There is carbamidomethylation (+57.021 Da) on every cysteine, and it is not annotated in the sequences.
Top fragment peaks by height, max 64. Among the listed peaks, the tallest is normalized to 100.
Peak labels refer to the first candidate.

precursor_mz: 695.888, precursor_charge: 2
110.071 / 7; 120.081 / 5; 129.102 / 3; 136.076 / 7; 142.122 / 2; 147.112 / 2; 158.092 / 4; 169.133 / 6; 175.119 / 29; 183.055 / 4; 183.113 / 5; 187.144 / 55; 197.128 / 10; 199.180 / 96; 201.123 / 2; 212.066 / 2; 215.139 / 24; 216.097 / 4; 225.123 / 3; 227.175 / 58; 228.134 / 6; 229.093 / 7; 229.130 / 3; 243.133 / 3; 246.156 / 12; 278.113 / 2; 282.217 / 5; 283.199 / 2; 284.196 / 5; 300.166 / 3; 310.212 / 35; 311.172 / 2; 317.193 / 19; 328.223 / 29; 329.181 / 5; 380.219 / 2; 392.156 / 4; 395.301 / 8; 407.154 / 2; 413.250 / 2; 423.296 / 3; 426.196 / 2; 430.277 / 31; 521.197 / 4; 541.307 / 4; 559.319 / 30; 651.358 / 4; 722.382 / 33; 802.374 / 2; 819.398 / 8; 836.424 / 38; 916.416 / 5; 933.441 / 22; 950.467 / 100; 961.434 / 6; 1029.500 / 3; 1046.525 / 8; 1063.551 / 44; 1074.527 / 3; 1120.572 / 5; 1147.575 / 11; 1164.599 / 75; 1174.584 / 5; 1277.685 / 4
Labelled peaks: 136.076 is imm Y, 158.092 is y1-NH3, 175.119 is y1, 187.144 is internal LT-CO, 197.128 is internal LT-H2O, 199.180 is a2, 215.139 is internal LT, 225.123 is internal EL-H2O, 227.175 is b2, 228.134 is internal LN, 229.093 is internal NN, 229.130 is y2-NH3, 243.133 is internal EL, 246.156 is y2, 278.113 is internal NY, 300.166 is y3-NH3, 310.212 is b3-H2O, 311.172 is internal TLN-H2O, 317.193 is y3, 328.223 is b3, 329.181 is internal TLN, 392.156 is internal NNY, 407.154 is internal NYE, 413.250 is y4-NH3, 423.296 is b4-H2O, 430.277 is y4, 521.197 is internal NNYE, 541.307 is y5-H2O, 559.319 is y5, 722.382 is y6, 819.398 is y7-NH3, 836.424 is y7, 933.441 is y8-NH3, 950.467 is y8, 1046.525 is y9-NH3, 1063.551 is y9, 1147.575 is y10-NH3, 1164.599 is y10, 1277.685 is y11
Sequence: LLTLNNYELAAR - secure, 99%
PTMs: none; Molecular formula: C62H103N17O19; Calculated monoisotopic mass: 1389.7616 Da; Matched intensity: 89%; Bond coverage: 11 of 11; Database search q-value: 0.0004; Measured neutral mass: 1389.761 Da

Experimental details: Species listed for the study: Spodoptera frugiperda and Trichoplusia ni. Experimental condition: strain: Sf21; material: cells; extract: tryptic peptides, high pH reversed-phase prefractionated; method: MaxQuant Andromeda peak list, HCD FTMS. The peptides result from digestion with trypsin. The software merged each recognised isotope cluster into one peak at charge 1.